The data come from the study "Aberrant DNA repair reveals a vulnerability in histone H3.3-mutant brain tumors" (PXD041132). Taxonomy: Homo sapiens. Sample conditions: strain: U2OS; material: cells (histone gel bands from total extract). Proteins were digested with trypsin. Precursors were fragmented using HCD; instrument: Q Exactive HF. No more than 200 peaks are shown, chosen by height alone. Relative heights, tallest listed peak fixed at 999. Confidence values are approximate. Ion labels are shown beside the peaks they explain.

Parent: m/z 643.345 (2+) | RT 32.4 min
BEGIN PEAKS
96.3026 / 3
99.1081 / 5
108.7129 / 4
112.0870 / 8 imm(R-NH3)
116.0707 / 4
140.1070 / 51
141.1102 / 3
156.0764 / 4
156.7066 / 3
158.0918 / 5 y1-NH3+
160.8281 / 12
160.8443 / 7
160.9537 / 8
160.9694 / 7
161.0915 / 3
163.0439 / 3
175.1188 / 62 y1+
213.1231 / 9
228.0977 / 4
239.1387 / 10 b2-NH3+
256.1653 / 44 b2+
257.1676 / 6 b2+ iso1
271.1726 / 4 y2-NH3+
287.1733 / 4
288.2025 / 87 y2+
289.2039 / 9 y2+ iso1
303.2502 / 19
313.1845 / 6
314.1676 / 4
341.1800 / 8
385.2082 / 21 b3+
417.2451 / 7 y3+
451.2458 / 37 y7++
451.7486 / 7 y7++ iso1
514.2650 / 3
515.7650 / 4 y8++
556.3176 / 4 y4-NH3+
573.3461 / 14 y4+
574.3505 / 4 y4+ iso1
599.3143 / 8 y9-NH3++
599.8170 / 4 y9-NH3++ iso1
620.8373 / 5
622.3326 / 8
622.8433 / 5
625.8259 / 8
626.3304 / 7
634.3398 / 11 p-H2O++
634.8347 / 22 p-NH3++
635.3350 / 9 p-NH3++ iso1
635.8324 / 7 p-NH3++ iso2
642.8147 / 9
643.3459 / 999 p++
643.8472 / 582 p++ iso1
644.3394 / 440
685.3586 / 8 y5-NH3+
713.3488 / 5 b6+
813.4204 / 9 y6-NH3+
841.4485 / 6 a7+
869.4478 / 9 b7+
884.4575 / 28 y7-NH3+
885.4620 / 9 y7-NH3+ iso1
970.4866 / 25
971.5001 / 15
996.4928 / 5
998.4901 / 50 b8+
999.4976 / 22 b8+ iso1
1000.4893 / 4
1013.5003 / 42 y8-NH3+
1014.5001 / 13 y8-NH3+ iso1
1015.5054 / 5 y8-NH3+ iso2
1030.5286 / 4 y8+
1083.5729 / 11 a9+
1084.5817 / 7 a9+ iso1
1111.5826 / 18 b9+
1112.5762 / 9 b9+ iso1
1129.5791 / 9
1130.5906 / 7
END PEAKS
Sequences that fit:
#1 AK[Propionyl]EAQERELR	fairly confident
Modified residues: propionylation on K2
Theoretical neutral mass: 1284.6786 Da
Bonds covered: 6 of 9
Source protein: Leucine-rich repeat-containing protein 59 (LRRC59, Q96AG4)
Residues: 179-188
Species: Homo sapiens
Observed mass: 1284.675 Da
Residues the ladder does not order: A1-K2, A4-E6